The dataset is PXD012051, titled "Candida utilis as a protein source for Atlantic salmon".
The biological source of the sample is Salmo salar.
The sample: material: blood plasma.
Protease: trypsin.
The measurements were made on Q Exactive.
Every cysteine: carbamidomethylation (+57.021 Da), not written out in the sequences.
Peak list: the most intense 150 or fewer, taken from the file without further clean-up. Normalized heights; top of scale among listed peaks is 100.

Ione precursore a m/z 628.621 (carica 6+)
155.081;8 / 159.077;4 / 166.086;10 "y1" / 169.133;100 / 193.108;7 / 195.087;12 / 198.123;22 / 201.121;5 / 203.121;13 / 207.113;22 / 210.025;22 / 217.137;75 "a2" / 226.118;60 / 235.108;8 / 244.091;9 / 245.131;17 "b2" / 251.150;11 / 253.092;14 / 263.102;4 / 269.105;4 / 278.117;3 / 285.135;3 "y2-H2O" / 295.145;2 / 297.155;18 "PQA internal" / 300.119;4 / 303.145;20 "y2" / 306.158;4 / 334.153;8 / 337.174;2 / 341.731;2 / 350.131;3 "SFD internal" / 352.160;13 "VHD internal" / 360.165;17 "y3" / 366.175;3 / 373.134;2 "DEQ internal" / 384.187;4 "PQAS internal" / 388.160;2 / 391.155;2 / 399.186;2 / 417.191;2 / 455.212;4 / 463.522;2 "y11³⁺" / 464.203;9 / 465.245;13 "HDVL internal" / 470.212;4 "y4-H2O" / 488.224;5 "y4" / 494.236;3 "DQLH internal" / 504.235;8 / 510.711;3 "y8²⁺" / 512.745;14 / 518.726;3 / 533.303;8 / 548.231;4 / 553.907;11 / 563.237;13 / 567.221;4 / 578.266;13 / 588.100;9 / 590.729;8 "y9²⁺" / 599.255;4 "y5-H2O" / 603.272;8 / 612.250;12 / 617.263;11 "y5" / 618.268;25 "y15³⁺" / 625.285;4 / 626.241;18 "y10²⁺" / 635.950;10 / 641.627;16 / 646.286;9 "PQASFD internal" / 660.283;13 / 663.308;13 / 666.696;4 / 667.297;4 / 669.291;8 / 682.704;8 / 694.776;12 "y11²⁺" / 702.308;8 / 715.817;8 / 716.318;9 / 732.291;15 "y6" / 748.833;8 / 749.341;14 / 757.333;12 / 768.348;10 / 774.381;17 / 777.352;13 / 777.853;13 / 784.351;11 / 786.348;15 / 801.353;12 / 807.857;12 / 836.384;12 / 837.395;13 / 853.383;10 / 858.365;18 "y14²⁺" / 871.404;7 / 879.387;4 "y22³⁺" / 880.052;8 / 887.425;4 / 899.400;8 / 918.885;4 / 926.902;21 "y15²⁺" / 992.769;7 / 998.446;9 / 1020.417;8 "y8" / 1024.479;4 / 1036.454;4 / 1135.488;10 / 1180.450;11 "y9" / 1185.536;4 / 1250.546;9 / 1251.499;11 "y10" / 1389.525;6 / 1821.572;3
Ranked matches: {"IMPQASFDQLHMVSETVHDVLHACCKDEQGHF": 0.90}
Elemental formula: C161H244N46O51S4
Theoretical neutral mass: 3765.6796 Da
Explained intensity: 31%
Bond coverage: 14 of 31
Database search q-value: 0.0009
Protein's organism: Salmo salar
Precursor neutral mass: 3765.682 Da
Specificity: one end was not made by the enzyme
Stretches of unproven order: I1-M2, P3-L10, H11-V17, D19-L21, C25-K26